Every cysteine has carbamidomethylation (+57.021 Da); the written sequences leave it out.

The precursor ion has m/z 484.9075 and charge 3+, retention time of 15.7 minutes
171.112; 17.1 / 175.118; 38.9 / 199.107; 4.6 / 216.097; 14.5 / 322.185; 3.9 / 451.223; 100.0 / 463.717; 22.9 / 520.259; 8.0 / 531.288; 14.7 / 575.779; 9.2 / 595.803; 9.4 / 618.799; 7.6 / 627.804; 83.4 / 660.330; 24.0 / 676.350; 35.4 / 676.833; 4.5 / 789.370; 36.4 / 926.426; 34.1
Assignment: TPSQLHEEQVER, near certain
Chemical formula: C60H97N19O23
Monoisotopic mass: 1451.7005 Da
Intensity explained: 89%
Bond coverage: 8 of 11
Fragment assignments: 171.112: a2; 175.118: y1; 199.107: b2; 216.097: int SQ; 451.223: y11³⁺; 463.717: y7²⁺; 520.259: y8²⁺; 531.288: y4; 575.779: y9-NH3²⁺; 618.799: y10-H2O²⁺; 627.804: y10²⁺; 660.330: y5; 789.370: y6; 926.426: y7

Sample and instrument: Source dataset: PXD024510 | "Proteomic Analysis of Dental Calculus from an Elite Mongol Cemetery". The protein sample was treated with trypsin for digestion. The instrument used was Q Exactive.